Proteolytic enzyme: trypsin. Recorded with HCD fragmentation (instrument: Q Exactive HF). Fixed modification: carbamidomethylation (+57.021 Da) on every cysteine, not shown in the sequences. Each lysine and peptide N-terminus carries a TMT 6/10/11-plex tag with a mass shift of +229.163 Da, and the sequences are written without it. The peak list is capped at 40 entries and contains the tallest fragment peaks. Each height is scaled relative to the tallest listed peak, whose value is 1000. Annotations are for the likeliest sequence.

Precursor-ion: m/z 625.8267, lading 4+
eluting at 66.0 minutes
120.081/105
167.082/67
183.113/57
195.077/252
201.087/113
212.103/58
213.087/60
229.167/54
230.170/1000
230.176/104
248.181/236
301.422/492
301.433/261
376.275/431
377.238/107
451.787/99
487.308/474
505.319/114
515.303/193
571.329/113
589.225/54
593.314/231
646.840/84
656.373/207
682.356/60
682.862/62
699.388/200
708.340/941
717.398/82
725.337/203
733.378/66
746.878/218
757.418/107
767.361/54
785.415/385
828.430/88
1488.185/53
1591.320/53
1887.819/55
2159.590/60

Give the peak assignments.
immonium F = 120.081 | cleaved tag = 230.170 | y(1) = 376.275 | b(1) = 377.238 | y(2)-H2O = 487.308 | y(2) = 505.319 | b(3) = 593.314 | b(9)^2 = 646.840 | b(10)^2 = 682.356 | b(10)^2 13C = 682.862 | b(4) = 708.340 | y(4)-CH4SO = 717.398 | b(11)^2 = 746.878

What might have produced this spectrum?
FTDDLRESVAEVQEM(+15.99)EK
How sure: probable, 90%
Lower-ranked matches: none close

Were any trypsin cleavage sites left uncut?
After R6; 1 in total.

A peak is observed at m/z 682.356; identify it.
The peak at m/z 682.356 is the ion b(10)^2, which here means the first 10 residues (FTDDLRESVA), charge 2+.